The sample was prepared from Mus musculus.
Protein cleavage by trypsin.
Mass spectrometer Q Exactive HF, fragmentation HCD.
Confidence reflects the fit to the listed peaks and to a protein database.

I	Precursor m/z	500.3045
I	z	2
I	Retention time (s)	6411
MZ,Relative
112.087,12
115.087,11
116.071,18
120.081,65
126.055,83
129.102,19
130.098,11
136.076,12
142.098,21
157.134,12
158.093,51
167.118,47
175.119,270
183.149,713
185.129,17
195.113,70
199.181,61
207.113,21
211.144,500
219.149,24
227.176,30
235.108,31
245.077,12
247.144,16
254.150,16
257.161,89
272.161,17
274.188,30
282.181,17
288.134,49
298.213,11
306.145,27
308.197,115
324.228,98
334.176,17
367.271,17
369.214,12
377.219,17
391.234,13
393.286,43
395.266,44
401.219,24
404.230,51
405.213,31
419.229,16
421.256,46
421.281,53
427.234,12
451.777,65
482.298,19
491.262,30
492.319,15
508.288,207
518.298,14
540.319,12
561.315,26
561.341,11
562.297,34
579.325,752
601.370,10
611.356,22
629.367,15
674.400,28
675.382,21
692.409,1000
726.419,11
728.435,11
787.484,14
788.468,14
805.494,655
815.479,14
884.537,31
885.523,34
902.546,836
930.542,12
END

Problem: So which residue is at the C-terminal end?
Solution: Residue: arginine (R).

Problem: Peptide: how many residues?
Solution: It contains 9 residues.

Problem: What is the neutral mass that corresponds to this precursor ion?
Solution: 998.594 Da, found by subtracting 1.00728 from the m/z and multiplying the difference by 2.

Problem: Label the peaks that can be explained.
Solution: 112.087 Imm-R-17, 120.081 Imm-F, 157.134 int IA-28, 158.093 y1-17, 167.118 a2, 175.119 y1, 183.149 int PL-28, 185.129 int IA, 195.113 b2, 199.181 int LI-28, 207.113 int SF-28, 211.144 int PL, 219.149 int FV-28, 227.176 int LI, 235.108 int SF, 247.144 int FV, 254.150 int IAS-18, 257.161 y2-17, 272.161 int IAS, 274.188 y2, 288.134 int ASF-18, 298.213 int LIA, 306.145 int ASF, 308.197 b3, 324.228 int PLI, 334.176 int SFV, 393.286 a4, 395.266 int PLIA, 404.230 y3-17, 405.213 int ASFV, 419.229 int IASF, 421.256 y3, 421.281 b4, 451.777 y8(2+), 482.298 int PLIAS, 491.262 y4-17, 492.319 b5, 508.288 y4, 561.315 y5-18, 561.341 b6-18, 562.297 y5-17, 579.325 y5, 629.367 int PLIASF, 674.400 y6-18, 675.382 y6-17, 692.409 y6, 726.419 b7, 787.484 y7-18, 788.468 y7-17, 805.494 y7, 884.537 y8-18, 885.523 y8-17, 902.546 y8

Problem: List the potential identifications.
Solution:
1. PPLIASFVR	high

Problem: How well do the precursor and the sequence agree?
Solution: With a calculated m/z of 500.3029, the error comes to +3.1 ppm.

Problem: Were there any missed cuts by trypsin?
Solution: No.

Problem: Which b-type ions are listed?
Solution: b2, b3, b4, b5 and b7.